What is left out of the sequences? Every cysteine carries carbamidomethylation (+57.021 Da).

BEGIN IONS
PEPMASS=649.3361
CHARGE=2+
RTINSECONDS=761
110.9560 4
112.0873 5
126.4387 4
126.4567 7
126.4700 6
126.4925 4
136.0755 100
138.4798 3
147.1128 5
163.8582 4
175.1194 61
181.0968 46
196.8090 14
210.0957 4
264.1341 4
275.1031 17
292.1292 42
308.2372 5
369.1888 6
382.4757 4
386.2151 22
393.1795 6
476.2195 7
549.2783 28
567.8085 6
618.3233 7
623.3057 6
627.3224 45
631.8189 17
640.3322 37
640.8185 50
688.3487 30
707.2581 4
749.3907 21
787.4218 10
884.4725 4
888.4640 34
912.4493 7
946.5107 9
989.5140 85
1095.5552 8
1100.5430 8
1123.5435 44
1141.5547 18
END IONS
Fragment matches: y(1) +R 175.12, y(3) +PN 386.22, y(4) +Y 549.28, y(9)^2+ 567.81, b(2) +YQ 292.13, b(3) +T 393.18, b(6) +TVR 749.39, b(7) +Y 912.45, b(9) +PN 1123.54, y(3)-17 369.19, y(5)-17 688.35, y(6)-17 787.42, y(7)-17 888.46, y(8)-17 989.51, b(2)-17 275.10, b(4)-18 476.22, a(2) 264.13, a(9) 1095.56, p-18^2+ 640.33, p-17^2+ 640.82, R-17 immonium 112.09, Y immonium 136.08
Likeliest peptide: YQTTVRYPNR, 0.99
Mods: none; Chemical formula: C57H88N18O17; Monoisotopic mass: 1296.6575 Da; Error: +0.1 ppm; Share of listed intensity explained: 74%; Backbone bonds with an ion: 6 of 9; Order not shown by the fragments: T4-R6, P8-N9

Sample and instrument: The sample was sourced from Sordaria macrospora. Experimental condition: strain: R19027 (wild type); genotype: wild type; genome: PRJNA391581; material: mycelium; time: 7 days; medium: BMM liquid medium; method: trypsin digestion, pH 8. Cleavage enzyme: trypsin.